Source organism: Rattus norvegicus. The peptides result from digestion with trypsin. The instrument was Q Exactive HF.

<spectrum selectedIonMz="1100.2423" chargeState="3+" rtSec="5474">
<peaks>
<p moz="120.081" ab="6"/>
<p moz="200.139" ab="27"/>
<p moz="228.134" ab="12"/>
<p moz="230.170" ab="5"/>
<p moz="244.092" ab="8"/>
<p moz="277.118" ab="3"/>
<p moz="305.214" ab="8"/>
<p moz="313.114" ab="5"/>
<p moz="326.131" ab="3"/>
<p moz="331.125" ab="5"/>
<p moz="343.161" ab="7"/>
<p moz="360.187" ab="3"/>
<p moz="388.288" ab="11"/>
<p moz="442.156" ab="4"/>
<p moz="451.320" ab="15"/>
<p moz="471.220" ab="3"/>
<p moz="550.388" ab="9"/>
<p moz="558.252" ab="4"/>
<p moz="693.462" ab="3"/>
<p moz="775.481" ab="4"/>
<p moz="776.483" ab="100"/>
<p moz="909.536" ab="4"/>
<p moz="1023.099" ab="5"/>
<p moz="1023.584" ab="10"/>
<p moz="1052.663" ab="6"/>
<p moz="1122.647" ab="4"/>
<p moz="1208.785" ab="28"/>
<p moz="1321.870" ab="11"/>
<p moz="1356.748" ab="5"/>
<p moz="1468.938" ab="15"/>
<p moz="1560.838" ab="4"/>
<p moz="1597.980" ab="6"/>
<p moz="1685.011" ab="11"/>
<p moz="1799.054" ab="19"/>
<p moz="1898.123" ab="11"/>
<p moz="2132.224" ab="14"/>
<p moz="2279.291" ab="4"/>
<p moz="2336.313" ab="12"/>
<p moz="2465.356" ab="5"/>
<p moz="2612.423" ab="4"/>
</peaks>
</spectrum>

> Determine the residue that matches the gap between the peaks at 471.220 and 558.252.
Gap 87.032: serine (S), residue mass 87.032.

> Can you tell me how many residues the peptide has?
23 residues.

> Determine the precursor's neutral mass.
Subtract 1.00728 from the m/z and multiply the result by 3: 3297.705 Da.

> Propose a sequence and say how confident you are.
- NIDQSEFEGFSFVNSEFLK[TMTpro]PEVK[TMTpro] (secure, 99%)

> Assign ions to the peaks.
y1 at 451.320, y2 at 550.388, y4 at 776.483, y5 at 1208.785, y6 at 1321.870, y7 at 1468.938, y8 at 1597.980, y9 at 1685.011, y10 at 1799.054, y11 at 1898.123, y12²⁺ at 1023.099, y13 at 2132.224, y14 at 2279.291, y15 at 2336.313, y16 at 2465.356, y17 at 2612.423, b2 at 228.134, b3 at 343.161, b4 at 471.220, b5 at 558.252, b3-NH3 at 326.131, a2 at 200.139, int. DQ at 244.092, int. EF at 277.118, int. DQS-H2O at 313.114, int. DQS at 331.125, int. FLK[TMTpro] at 693.462, F immonium at 120.081, whole tag at 305.214

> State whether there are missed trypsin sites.
Zero.

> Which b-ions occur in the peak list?
b2, b3, b4 and b5.

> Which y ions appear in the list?
y1, y2, y4, y5, y6, y7, y8, y9, y10, y11, y12, y13, y14, y15, y16 and y17.

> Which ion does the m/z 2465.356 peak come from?
The ion at m/z 2465.356 is y16, corresponding to the last 16 residues (EGFSFVNSEFLKPEVK), charge 1+.